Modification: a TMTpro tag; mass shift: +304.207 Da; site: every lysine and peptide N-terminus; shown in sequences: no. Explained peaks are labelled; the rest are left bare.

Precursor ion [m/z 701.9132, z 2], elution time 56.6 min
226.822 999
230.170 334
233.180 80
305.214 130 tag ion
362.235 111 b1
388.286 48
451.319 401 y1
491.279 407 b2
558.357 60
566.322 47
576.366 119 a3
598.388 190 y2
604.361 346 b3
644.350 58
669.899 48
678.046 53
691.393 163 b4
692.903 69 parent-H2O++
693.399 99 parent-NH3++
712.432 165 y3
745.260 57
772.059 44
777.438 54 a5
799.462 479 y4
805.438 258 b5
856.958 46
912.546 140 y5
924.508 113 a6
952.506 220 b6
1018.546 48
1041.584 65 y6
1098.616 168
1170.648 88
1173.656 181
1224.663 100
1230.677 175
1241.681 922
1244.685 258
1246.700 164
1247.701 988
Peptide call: GEISNFK (75%); GELSNFK (25%)
The I/L forms fit the peaks equally well.
Measured neutral mass: 1401.812 Da

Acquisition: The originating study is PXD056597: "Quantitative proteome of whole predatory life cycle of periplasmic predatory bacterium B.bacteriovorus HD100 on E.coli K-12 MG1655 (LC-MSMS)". The sample was taken from Bdellovibrio bacteriovorus HD100. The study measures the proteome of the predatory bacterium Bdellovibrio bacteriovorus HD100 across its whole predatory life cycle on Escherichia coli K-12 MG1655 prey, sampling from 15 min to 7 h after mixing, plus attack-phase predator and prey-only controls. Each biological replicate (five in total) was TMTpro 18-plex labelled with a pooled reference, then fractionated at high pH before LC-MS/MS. Sample conditions: strain: HD100 and K-12 MG1655; material: cell pellet; genotype: wild type; medium: Ca/HEPES buffer. Proteolytic enzyme: trypsin. Source instrument: Orbitrap Fusion Lumos.